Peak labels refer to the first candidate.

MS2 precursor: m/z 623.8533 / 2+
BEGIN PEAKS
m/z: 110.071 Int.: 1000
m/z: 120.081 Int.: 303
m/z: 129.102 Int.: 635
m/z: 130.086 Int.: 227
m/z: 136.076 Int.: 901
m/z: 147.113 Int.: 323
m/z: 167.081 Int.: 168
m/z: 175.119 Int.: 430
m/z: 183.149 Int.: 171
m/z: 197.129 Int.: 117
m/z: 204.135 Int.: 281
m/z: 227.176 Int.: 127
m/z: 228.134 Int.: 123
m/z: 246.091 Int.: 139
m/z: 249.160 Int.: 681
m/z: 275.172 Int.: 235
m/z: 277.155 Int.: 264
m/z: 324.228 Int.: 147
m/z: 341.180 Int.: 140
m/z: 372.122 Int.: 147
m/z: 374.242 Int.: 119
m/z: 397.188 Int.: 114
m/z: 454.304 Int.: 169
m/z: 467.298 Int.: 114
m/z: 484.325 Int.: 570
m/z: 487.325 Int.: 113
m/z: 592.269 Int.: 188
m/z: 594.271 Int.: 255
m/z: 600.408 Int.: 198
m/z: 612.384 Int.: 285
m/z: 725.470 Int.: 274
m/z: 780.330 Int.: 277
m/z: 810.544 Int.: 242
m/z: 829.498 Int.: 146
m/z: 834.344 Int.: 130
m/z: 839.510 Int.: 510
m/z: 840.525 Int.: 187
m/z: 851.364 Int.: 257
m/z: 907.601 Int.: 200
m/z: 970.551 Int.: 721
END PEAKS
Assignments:
y1 +R: 175.12
y4 +PVL: 484.33
y5 +Q: 612.38
y6 +L: 725.47
y7 +N: 839.51
y8 +M: 970.55
b2 +LY: 277.16
y4-NH3: 467.30
a2: 249.16
internal PV: 197.13
internal NL: 228.13
internal MN: 246.09
immonium Y: 136.08
Putative IDs: {"LYMNLQPVLR": "99%"}
Calculated monoisotopic mass: 1245.6904 Da
From protein: FERM domain-containing protein 6 (FRMD6, Q96NE9)
Taxon: Homo sapiens
Precursor neutral mass: 1245.692 Da

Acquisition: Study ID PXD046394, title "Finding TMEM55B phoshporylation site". The material is from Homo sapiens. Sample details: strain: U2OS; material: cells; genotype: TMEM55B wild type-GFP expression (adenovirus); treatment: sodium arsenite; dose: 300 µM; time: 2 h; extract: GFP pull-down, gel band, chymotrypsin digest. Instrument: Orbitrap Fusion Lumos; fragmentation: HCD.